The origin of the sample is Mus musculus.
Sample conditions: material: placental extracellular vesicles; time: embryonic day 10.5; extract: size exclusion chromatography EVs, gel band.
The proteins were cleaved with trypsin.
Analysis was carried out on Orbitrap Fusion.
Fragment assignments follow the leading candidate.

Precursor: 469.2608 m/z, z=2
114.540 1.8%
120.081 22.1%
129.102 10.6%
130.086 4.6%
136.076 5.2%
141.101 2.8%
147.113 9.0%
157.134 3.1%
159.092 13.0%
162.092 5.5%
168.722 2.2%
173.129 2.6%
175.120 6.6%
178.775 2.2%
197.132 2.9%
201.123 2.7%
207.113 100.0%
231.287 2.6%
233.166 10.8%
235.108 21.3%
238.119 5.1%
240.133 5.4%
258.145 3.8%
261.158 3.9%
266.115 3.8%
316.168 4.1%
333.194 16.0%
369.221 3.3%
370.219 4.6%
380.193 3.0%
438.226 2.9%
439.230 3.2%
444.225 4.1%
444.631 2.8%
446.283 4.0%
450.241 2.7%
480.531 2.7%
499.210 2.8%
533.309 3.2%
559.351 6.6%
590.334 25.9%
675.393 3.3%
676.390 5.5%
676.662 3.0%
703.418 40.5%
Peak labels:
147.113: y1 +K
333.194: y2 +W
446.283: y3 +L
533.309: y4 +S
590.334: y5 +G
703.418: y6 +L
235.108: b2 +SF
129.102: y1-18
130.086: y1-17
316.168: y2-17
207.113: a2
173.129: int(SL-28)
201.123: int(SL)
233.166: int(FL-28)
240.133: int(LGS-18)
258.145: int(LGS)
261.158: int(FL)
444.225: int(GSLW)
120.081: imm F
159.092: imm W
Proposed sequence: SFLGSLWK (0.99)
PTMs: none
Calculated mass: 936.5069 Da
Error: +0.2 ppm
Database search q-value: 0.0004
From protein: Proton-coupled zinc antiporter SLC30A2 (Slc30a2, Q2HJ10)
Protein positions: 18-25
Measured neutral mass: 936.507 Da